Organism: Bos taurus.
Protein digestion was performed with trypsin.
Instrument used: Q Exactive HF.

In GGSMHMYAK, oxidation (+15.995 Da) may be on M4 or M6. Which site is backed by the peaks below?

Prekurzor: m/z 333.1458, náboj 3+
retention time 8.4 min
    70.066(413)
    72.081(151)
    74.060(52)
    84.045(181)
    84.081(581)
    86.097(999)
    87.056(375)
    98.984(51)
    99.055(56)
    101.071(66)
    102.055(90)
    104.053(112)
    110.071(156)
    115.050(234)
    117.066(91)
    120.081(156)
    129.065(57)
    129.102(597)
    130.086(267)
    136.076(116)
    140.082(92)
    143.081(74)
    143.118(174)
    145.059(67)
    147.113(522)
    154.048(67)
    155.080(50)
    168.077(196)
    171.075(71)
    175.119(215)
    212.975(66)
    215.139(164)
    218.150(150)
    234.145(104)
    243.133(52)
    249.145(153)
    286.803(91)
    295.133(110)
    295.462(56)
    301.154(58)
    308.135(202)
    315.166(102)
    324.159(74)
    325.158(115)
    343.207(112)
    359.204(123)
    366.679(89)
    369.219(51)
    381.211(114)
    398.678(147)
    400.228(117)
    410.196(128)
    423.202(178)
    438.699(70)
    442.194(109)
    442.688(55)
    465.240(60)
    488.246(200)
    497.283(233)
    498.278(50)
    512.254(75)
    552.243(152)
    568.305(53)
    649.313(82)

GGSM[Oxidation]HMYAK, with M4 as the site. There is a fit between y5(2+) at 325.158, y4 at 512.254 and y5 at 649.313 and M4, and none between y5(2+) at 325.158, y4 at 512.254 and y5 at 649.313 and M6.

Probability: 99%
Fragment assignments: {"129.102": "y1-18", "84.081": "imm K-17", "147.113": "y1", "87.056": "a2", "130.086": "y1-17", "115.050": "b2", "110.071": "imm H", "218.150": "y2", "398.678": "y6(2+)", "410.196": "y7-64(2+)", "136.076": "imm Y", "325.158": "y5(2+)", "381.211": "y3", "104.053": "imm M", "295.133": "y7(3+)", "442.194": "y7(2+)", "366.679": "y6-64(2+)", "649.313": "y5", "512.254": "y4", "74.060": "y1(2+)"}